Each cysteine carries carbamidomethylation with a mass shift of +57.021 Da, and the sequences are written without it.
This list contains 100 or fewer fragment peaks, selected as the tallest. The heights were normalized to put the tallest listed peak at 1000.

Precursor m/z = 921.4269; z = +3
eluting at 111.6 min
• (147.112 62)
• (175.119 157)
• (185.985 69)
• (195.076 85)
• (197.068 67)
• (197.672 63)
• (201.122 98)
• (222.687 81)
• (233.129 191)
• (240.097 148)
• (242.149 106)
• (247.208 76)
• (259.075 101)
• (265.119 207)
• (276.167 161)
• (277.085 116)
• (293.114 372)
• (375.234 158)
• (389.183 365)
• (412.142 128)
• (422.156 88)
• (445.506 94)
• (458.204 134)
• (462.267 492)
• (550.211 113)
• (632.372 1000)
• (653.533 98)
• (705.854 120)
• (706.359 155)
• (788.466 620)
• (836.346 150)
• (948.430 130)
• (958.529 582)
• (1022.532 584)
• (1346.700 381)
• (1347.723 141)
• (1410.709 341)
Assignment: YEEQGDLIQM[Oxidation]EPYQSM[Oxidation]GVGISVTR, confident
Molecular formula: C117H184N30O43S2
Precursor mass error: +0.5 ppm
Backbone bonds with an ion: 12 of 23
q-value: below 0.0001
From protein: Uncharacterized protein (Bd2005, Q6MLK3)
Position in protein: 271-294
Measured neutral mass: 2761.259 Da
Peak identities: 175.119 y1, 201.122 IS internal, 242.149 IQ internal, 259.075 M[Oxidation]E-H2O internal, 265.119 a2, 276.167 y2, 277.085 M[Oxidation]E internal, 293.114 b2, 375.234 y3, 389.183 IQM[Oxidation] internal, 422.156 b3, 462.267 y4, 550.211 b4, 632.372 y6, 705.854 y13++, 706.359 y13++ iso1, 788.466 y8, 948.430 b8, 958.529 y10-CH4SO, 1022.532 y10, 1346.700 y13-CH4SO, 1410.709 y13

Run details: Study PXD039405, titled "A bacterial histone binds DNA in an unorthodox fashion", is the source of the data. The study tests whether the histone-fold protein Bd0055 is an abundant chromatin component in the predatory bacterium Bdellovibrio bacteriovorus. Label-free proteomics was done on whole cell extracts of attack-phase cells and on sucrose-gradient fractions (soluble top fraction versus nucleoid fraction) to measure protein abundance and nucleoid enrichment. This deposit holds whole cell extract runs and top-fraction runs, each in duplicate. Digestion was done with trypsin. Fragmented by HCD.